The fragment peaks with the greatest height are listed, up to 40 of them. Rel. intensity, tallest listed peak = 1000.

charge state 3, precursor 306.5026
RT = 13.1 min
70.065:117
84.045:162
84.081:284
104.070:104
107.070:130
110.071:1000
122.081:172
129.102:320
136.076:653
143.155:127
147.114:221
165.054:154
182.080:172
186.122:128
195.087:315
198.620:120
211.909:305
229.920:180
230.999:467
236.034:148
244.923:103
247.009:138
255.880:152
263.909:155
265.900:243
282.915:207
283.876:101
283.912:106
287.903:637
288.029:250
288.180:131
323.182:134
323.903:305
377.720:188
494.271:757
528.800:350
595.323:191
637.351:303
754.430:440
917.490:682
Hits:
- HGKTGRVY - 99%
Modified residues: none
Mass error: -2.1 ppm
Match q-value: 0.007
From protein: Large ribosomal subunit protein eL21 (RPL21, P46778)
Location: 58-65
Taxon: Homo sapiens
Order not fixed by the main ion series: H1-G2, G5-R6
Peak annotations: 110.071 [imm. H]; 494.271 [y4]; 917.490 [prec]; 136.076 [imm. Y]; 195.087 [b2]; 637.351 [b6]; 84.081 [imm. K-NH3]; 595.323 [y5]; 182.080 [y1]; 323.182 [b3]

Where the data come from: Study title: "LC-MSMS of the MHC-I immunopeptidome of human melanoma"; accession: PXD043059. Source organism: Homo sapiens. Experimental condition: extract: MHC class I immunoprecipitated peptides. The workflow contained no protease digestion step. The instrument in this experiment was orbitrap.